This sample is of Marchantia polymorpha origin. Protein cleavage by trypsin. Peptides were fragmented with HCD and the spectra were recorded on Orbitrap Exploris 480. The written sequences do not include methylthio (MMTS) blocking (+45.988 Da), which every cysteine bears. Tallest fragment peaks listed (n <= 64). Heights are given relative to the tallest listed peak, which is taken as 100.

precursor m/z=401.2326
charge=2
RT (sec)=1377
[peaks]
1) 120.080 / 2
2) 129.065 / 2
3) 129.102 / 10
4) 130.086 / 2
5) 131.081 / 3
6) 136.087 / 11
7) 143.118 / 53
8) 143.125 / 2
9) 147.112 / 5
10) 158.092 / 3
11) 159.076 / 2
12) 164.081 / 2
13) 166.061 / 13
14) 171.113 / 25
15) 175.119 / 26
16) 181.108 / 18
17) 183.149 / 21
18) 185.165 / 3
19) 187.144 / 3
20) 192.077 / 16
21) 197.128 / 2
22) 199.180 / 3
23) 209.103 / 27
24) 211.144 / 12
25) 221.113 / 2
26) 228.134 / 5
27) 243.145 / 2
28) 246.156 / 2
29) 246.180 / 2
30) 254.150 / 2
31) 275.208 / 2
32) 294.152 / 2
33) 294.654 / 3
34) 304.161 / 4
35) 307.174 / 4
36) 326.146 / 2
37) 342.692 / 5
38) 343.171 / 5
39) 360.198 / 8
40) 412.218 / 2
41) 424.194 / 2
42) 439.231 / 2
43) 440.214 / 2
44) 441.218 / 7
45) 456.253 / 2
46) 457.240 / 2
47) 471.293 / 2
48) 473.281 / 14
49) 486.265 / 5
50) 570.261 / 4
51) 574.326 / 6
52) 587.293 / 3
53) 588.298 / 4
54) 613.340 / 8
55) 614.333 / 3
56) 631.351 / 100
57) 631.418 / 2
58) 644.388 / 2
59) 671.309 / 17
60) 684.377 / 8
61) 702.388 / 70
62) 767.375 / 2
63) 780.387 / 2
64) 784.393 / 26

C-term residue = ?
The residue is arginine (R).

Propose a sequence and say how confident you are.
VAGTLNAR
Match confidence: 99%

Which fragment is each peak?
m/z 129.065: int. AG
m/z 131.081: int. GT-CO
m/z 143.118: a2
m/z 158.092: y1-NH3
m/z 159.076: int. GT
m/z 171.113: b2
m/z 175.119: y1
m/z 228.134: b3
m/z 246.156: y2
m/z 307.174: y6-H2O^2
m/z 342.692: y7-H2O^2
m/z 343.171: y3-NH3
m/z 360.198: y3
m/z 456.253: y4-NH3
m/z 473.281: y4
m/z 574.326: y5
m/z 613.340: y6-H2O
m/z 631.351: y6
m/z 684.377: y7-H2O
m/z 702.388: y7
Apparently also in the isolation window: AHPLLTEHER (3+), giving b2 209.103, y2 304.161, y3 441.218, y4 570.261, y5 671.309, y6 784.393